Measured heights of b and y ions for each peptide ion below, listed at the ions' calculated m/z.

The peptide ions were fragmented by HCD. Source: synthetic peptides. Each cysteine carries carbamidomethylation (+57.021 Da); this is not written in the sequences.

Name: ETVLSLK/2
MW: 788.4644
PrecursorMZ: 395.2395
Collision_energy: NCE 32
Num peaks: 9
147.1128 588 y(1)
230.6601 10 y(4)²⁺
231.0975 38 b(2)
260.1969 339 y(2)
280.1943 30 y(5)²⁺
347.2289 999 y(3)
460.3130 825 y(4)
559.3813 348 y(5)
660.4291 61 y(6)

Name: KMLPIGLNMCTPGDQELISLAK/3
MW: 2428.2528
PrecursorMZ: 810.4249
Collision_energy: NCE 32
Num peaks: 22
147.1128 301 y(1)
218.1499 170 y(2)
331.2340 126 y(3)
373.2268 301 b(3)
377.2382 110 b(7)²⁺
418.2660 312 y(4)
531.3501 137 y(5)
583.3636 180 b(5)
585.8219 722 y(11)²⁺
636.3457 110 y(12)²⁺
640.3851 155 b(6)
644.4341 215 y(6)
753.4691 169 b(7)
773.4767 100 y(7)
867.5121 354 b(8)
998.5526 231 b(9)
1073.5837 370 y(10)
1158.5833 214 b(10)
1170.6365 999 y(11)
1259.6309 293 b(11)
1271.6842 170 y(12)
1431.7148 127 y(13)

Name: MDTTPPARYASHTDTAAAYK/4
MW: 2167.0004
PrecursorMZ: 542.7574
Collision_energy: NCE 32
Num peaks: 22
147.1128 396 y(1)
247.0747 306 b(2)
310.1761 182 y(2)
348.1224 58 b(3)
381.2133 80 y(3)
452.2504 45 y(4)
489.2380 61 y(9)²⁺
523.2875 70 y(5)
541.6022 49 y(15)³⁺
568.2725 370 y(11)²⁺
573.9531 999 y(16)³⁺
596.2768 45 b(11)²⁺
607.6357 172 y(17)³⁺
624.3351 101 y(6)
641.3183 50 y(18)³⁺
649.8042 66 y(12)²⁺
679.6606 214 y(19)³⁺
739.3621 153 y(7)
811.8997 446 y(15)²⁺
840.4098 205 y(8)
860.4261 848 y(16)²⁺
910.9500 95 y(17)²⁺

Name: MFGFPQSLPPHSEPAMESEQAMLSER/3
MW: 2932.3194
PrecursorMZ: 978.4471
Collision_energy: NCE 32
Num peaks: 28
175.1190 73 y(1)
279.1162 339 b(2)
304.1616 18 y(2)
336.1376 576 b(3)
391.1936 85 y(3)
483.2061 23 b(4)
504.2776 61 y(4)
635.3181 81 y(5)
706.3552 73 y(6)
739.8344 30 y(13)²⁺
834.4138 98 y(7)
916.4011 211 y(16)²⁺
963.4564 52 y(8)
964.9275 95 y(17)²⁺
1013.4539 999 y(18)²⁺
1050.4884 165 y(9)
1069.9958 22 y(19)²⁺
1113.5120 34 y(20)²⁺
1179.5310 97 y(10)
1226.0676 277 y(22)²⁺
1310.5715 82 y(11)
1328.1125 26 y(24)²⁺
1381.6086 35 y(12)
1478.6614 332 y(13)
1607.7040 44 y(14)
1694.7360 99 y(15)
1831.7949 24 y(16)
1928.8477 53 y(17)

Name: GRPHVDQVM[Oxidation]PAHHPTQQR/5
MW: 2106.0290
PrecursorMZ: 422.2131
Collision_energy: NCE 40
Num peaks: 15
175.1190 348 y(1)
214.1299 83 b(2)
224.6244 113 b(4)²⁺
274.1586 103 b(5)²⁺
315.1719 155 y(5)²⁺
331.6721 434 b(6)²⁺
395.7014 565 b(7)²⁺
431.2361 307 y(3)
445.2356 160 b(8)²⁺
448.2415 316 b(4)
532.2838 231 y(4)
629.3365 999 y(5)
662.3369 183 b(6)
766.3954 179 y(6)
790.3954 196 b(7)